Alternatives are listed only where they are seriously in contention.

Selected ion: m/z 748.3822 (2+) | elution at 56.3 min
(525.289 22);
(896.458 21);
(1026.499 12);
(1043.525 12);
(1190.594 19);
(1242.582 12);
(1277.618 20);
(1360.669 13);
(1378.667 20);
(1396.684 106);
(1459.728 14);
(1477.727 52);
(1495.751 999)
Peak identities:
* 525.289 = b4+
* 896.458 = b7+
* 1043.525 = b8+
* 1190.594 = b9+
* 1277.618 = b10+
* 1378.667 = b11+
* 1026.499 = b8-NH3+
* 1360.669 = b11-H2O+
* 1495.751 = p+
Ranked matches:
- RPRDLEEFFSTV | 90%
Mods: none
Elemental formula: C67H102N18O21
Measured neutral mass: 1494.750 Da
Residues whose order the peaks leave open: R1-D4, L5-E7

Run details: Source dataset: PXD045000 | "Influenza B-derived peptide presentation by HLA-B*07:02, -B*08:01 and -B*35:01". The sample derives from Homo sapiens. Conditions of this sample: strain: C1R.B*07:02; material: B-lymphoblastoid cells; genotype: transfected with HLA-B*07:02; treatment: uninfected; extract: HLA class I peptides immunopurified with W6/32 antibody; fraction: pool 3. No digest: the peptides were measured without adding a protease. Instrument = Q Exactive.